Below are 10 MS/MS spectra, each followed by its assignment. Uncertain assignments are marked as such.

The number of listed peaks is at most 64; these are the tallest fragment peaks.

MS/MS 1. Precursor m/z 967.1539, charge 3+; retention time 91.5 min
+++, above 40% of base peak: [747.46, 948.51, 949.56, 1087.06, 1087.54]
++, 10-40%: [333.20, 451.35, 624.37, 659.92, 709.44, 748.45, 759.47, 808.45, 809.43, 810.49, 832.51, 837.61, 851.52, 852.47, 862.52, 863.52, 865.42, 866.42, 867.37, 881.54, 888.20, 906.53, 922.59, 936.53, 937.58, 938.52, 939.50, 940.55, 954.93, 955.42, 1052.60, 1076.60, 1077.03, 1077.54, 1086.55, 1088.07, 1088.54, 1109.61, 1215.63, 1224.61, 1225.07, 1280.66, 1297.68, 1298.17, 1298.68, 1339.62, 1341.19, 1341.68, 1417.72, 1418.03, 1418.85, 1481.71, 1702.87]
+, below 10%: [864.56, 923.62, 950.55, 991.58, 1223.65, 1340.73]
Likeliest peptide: [+304.2054]-AGNTVPFGAGAAVGGSGGGGGGGSEDVK[+304.2054] as its M+1 isotope, 50%
Assignments:
451.35 → y1
333.20 → y3(2+)
881.54 → y5
938.52 → y6
1052.60 → y8
1109.61 → y9
1223.65 → y11
1280.66 → y12
1481.71 → y15
954.93 → y21(2+)
1076.60 → y23(2+)
747.46 → b5
991.58 → b7
1417.72 → b13
867.37 → b18(2+)
863.52 → y5-H2O
1215.63 → b27-H2O(2+)
1224.61 → b27(2+) or y26-H2O(2+)
748.45 → b5 iso1
864.56 → y5-H2O iso1
939.50 → y6 iso1

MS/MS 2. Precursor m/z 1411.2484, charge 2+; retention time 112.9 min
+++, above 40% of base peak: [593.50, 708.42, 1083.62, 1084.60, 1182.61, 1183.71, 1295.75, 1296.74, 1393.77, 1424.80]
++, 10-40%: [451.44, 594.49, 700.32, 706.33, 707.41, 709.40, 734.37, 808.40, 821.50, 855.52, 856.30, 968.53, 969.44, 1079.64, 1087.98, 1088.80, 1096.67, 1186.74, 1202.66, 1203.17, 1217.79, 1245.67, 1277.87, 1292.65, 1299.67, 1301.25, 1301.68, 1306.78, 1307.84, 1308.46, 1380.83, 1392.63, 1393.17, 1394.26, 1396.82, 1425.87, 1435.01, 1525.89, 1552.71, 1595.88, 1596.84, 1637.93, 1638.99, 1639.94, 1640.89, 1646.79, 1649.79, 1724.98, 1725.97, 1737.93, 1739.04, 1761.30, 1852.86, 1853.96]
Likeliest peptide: [+304.2054]-LGEHNIN[+0.9840]VLEGNEQFVNSAK[+304.2054], 90% / [+304.2054]-LGEHNIDVLEGGEQFIDAEK[+304.2054], 5%
Backbone bonds with an ion: 11 of 19
Assignments (top candidate):
451.44 → y1
1853.96 → y14
1202.66 → y19(2+)
855.52 → b5
968.53 → b6
1083.62 → b7
1182.61 → b8
1295.75 → b9
1424.80 → b10
1595.88 → b12
1724.98 → b13
1852.86 → b14
706.33 → y4-NH3
1079.64 → y7-H2O
1380.83 → y10-NH3
1277.87 → b9-H2O
1084.60 → b7 iso1
1183.71 → b8 iso1
1425.87 → b10 iso1
1596.84 → b12 iso1
1725.97 → b13 iso1

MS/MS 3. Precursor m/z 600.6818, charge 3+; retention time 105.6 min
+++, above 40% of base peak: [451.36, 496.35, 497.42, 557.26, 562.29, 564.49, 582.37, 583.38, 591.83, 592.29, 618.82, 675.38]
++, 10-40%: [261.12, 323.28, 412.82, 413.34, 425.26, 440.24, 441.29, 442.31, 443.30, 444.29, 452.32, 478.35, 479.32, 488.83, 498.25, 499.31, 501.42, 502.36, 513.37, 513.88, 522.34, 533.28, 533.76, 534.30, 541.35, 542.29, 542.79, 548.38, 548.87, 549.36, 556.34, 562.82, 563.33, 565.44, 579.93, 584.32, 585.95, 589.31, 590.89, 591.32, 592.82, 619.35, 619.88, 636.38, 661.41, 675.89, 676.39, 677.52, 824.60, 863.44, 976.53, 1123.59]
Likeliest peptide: [+304.2054]-TLNN[+0.9840]DIM[+15.9949]LIK[+304.2054], 55% / [+304.2054]-TLN[+0.9840]NDIM[+15.9949]LIK[+304.2054], 25%
Localization is not certain.
Assignments (top candidate):
451.36 → y1
564.49 → y2
824.60 → y4
412.82 → y4(2+)
863.44 → b5
976.53 → b6
488.83 → b6(2+)
1123.59 → b7
562.29 → b7(2+)
618.82 → b8(2+)
675.38 → b9(2+)
501.42 → b2-H2O
452.32 → y1 iso1
565.44 → y2 iso1

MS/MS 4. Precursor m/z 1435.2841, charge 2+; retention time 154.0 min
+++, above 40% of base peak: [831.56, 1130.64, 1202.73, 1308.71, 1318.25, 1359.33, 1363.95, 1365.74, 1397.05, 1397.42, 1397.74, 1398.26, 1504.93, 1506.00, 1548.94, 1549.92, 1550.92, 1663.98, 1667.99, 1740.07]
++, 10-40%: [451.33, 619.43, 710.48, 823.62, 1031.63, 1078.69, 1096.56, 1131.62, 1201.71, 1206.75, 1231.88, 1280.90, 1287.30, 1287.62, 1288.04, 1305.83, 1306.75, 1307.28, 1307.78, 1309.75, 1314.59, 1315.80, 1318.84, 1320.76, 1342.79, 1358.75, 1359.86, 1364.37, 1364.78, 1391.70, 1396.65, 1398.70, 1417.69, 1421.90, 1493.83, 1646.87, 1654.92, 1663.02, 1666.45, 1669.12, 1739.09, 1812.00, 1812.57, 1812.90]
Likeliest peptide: [+304.2054]-SINPDEAVAYGAAVQAAILSGDK[+304.2054] as its M+1 isotope, 90%
Backbone bonds with an ion: 13 of 22
Assignments:
451.33 → y1
710.48 → y4
823.62 → y5
1078.69 → y8
1206.75 → y9
1305.83 → y10
1504.93 → y13
1667.99 → y14
1739.09 → y15
619.43 → b3
831.56 → b5
1031.63 → b7
1130.64 → b8
1201.71 → b9
1421.90 → b11
1663.02 → b14
1131.62 → b8 iso1
1506.00 → y13 iso1
1669.12 → y14 iso1
1740.07 → y15 iso1

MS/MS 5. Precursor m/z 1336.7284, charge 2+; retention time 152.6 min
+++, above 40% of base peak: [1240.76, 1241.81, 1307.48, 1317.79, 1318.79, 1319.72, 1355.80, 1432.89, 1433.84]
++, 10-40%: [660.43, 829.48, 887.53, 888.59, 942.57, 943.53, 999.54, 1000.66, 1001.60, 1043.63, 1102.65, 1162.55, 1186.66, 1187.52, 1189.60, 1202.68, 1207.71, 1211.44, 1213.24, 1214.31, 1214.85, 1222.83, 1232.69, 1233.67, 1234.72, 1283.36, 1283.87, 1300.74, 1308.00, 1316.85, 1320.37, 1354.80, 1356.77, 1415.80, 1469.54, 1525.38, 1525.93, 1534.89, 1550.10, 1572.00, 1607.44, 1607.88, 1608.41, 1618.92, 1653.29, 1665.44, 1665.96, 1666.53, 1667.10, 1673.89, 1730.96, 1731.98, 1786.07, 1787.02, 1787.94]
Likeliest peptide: [+304.2054]-NQILNLTTDN[+0.9840]ANILLQIDNAR, 75% / [+304.2054]-NQILN[+0.9840]LTTDNANILLQIDNAR, 10%
Localization is not certain.
Assignments (top candidate):
829.48 → y7
942.57 → y8
1240.76 → y11
1355.80 → y12
1786.07 → y16
660.43 → b3
887.53 → b5
1000.66 → b6
1202.68 → b8
1317.79 → b9
1432.89 → b10
1730.96 → b13
1300.74 → b9-NH3
1415.80 → b10-NH3
943.53 → y8 iso1
1241.81 → y11 iso1
1318.79 → b9 iso1
1356.77 → y12 iso1
1433.84 → b10 iso1
1731.98 → b13 iso1
1787.02 → y16 iso1

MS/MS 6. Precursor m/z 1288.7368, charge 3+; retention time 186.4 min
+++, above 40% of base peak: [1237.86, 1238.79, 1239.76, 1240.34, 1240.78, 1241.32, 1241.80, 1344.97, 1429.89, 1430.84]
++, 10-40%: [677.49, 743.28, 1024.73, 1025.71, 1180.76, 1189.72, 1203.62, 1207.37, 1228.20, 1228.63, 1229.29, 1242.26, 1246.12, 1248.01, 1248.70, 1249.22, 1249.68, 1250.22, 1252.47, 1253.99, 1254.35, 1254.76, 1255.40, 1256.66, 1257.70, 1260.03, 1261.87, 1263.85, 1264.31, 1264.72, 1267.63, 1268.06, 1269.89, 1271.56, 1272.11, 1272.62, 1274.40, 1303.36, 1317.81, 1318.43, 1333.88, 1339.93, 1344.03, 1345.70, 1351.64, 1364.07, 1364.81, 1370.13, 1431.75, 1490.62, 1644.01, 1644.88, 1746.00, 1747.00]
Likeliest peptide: [+304.2054]-SENVQDLLLLDVTPLSLGIETAGGVM[+15.9949]TVLIK[+304.2054] as its M+1 isotope, 30% / [+304.2054]-SEN[+0.9840]VQDLLLLDVTPLSLGIETAGGVM[+15.9949]TVLIK[+304.2054], 20% / [+304.2054]-SENVQ[+0.9840]DLLLLDVTPLSLGIETAGGVM[+15.9949]TVLIK[+304.2054], 15%
Assignments (top candidate):
677.49 → y3
1024.73 → y6
1180.76 → y8
1237.86 → y9
1274.40 → y22(2+)
1203.62 → b8
1429.89 → b10
1644.01 → b12
1238.79 → y9 iso1

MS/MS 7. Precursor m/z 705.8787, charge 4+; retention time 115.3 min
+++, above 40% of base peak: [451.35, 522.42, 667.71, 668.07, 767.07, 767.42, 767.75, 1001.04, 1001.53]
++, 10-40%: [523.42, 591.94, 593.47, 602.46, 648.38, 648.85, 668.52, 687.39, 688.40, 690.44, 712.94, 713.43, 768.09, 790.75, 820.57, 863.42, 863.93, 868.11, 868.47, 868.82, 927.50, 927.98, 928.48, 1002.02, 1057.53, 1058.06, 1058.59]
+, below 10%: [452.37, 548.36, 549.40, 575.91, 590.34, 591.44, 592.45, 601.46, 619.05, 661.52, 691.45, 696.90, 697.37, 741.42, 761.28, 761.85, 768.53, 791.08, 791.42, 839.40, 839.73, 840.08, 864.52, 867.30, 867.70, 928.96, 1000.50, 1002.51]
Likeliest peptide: [+304.2054]-LGEHNIDVLEGN[+0.9840]EQFINAAK[+304.2054], 75% / [+304.2054]-LGEHN[+0.9840]IDVLEGNEQFINAAK[+304.2054], 10% / [+304.2054]-LGEHNIDVLEGNEQ[+0.9840]FINAAK[+304.2054], 5%
Localization is not certain.
Assignments (top candidate):
451.35 → y1
522.42 → y2
593.47 → y3
820.57 → y5
591.94 → b8(2+)
648.38 → b9(2+)
712.94 → b10(2+)
863.42 → b13(2+)
1001.04 → b15(2+)
1057.53 → b16(2+)
452.37 → y1 iso1
523.42 → y2 iso1

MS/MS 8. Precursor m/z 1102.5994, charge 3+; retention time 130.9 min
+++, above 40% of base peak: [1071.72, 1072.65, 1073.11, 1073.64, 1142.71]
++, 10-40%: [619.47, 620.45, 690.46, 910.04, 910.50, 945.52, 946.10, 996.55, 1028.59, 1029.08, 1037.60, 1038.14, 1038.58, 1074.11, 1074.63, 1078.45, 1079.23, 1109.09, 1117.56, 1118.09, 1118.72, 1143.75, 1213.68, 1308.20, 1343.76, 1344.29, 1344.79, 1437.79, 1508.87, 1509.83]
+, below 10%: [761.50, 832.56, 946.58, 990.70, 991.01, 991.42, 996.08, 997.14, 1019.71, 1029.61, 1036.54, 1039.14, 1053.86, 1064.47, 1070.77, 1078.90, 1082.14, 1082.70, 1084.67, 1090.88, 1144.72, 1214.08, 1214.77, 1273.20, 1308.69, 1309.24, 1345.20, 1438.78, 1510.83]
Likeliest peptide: [+304.2054]-AFLADPSAFAAAAPAAAATTAAPAAAAAPAK[+304.2054] as its M+1 isotope, 90%
Backbone bonds with an ion: 12 of 30
Assignments:
619.47 → y3
690.46 → y4
761.50 → y5
832.56 → y6
1071.72 → y9
1142.71 → y10
1213.68 → y11
1437.79 → b12
1508.87 → b13
910.04 → b17(2+)
945.52 → b18(2+)
996.08 → b19(2+)
1082.14 → b21(2+)
1118.09 → b22(2+)
1308.20 → b27(2+)
1343.76 → b28(2+)
1037.60 → b20-H2O(2+)
1073.11 → b21-H2O(2+)
620.45 → y3 iso1
1072.65 → y9 iso1
1143.75 → y10 iso1
1438.78 → b12 iso1
1509.83 → b13 iso1

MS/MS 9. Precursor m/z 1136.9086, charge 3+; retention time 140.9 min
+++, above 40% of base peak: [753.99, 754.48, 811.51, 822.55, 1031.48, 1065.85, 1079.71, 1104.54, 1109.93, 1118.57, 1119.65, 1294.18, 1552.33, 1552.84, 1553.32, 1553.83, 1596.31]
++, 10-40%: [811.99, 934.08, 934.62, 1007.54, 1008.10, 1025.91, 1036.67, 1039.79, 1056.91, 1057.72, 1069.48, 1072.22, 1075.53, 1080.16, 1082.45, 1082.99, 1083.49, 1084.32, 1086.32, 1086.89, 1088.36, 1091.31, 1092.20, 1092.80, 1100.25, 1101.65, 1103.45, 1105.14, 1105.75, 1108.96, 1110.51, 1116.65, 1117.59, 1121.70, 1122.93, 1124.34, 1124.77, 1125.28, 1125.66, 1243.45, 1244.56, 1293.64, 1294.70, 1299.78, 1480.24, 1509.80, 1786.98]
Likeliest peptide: [+304.2054]-SGPFGQIFRPDN[+0.9840]FVFGQSGAGN[+0.9840]NWAK[+304.2054], 30% / [+304.2054]-SGPFGQIFRPDN[+0.9840]FVFGQSGAGNNWAK[+304.2054] as its M+1 isotope, 25% / [+304.2054]-SGPFGQ[+0.9840]IFRPDNFVFGQSGAGN[+0.9840]NWAK[+304.2054], 15%
Assignments (top candidate):
822.55 → y4
1065.85 → y7
753.99 → b11(2+)
811.51 → b12(2+)
934.62 → b14(2+)
1008.10 → b15(2+)
1036.67 → b16(2+)
1294.18 → b22(2+)
1104.54 → y8-H2O
1121.70 → b8-NH3

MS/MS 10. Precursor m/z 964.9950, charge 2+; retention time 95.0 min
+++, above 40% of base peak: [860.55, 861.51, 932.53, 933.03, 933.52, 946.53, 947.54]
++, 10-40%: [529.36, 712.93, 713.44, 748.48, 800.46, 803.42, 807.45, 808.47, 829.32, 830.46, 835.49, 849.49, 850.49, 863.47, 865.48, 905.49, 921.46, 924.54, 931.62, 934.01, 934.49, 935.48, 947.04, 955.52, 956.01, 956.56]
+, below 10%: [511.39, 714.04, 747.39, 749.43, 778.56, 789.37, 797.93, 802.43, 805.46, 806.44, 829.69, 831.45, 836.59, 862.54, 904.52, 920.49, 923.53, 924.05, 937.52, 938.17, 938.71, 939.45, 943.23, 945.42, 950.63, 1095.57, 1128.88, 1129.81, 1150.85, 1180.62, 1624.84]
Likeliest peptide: [+304.2054]-NSLESYAFN[+0.9840]M[+15.9949]K[+304.2054], 40%
Assignments:
713.44 → y3
860.55 → y4
931.62 → y5
748.48 → b4
835.49 → b5
956.01 → precursor-H2O(2+)
836.59 → b5 iso1

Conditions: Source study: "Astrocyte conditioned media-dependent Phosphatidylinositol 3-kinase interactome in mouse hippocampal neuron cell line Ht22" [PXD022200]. The sample under study is from Mus musculus. Experimental condition: strain: Ht22; material: cells; extract: PI3K p85 immunoprecipitate; mixed channels: astrocyte conditioned media x3, cell-free media x3, blocking-peptide negative control. The digesting enzyme was trypsin. MS2 spectra: CID, acquired on Orbitrap Fusion. Fragment m/z values are accurate only to about 0.5.